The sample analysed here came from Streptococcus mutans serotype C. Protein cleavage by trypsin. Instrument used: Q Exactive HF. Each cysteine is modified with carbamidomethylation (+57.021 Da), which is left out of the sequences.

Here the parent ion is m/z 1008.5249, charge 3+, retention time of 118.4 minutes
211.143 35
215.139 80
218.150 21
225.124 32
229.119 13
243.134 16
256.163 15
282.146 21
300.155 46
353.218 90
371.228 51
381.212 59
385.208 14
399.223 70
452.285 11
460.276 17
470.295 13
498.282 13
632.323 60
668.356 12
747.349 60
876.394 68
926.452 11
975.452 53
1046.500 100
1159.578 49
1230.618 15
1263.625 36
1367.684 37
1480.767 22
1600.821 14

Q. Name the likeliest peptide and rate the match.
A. EIGVVPLLTNEEEKELAIAVEN[+0.9840]GDLEAK (confidence 99%)

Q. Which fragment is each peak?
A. PL internal = 211.143; a2 = 215.139; y2 = 218.150; b2-H2O = 225.124; VE internal = 229.119; b2 = 243.134; GVV internal = 256.163; b3-H2O = 282.146; b3 = 300.155; GVVP internal = 353.218; a4 = 371.228; b4-H2O = 381.212; b4 = 399.223; y4 = 460.276; y6 = 632.323; PLLTNE internal = 668.356; y7 = 747.349; y8 = 876.394; y9 = 975.452; y10 = 1046.500; y11 = 1159.578; y12 = 1230.618

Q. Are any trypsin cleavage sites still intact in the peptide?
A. Missed cleavage count: 1; located after K14.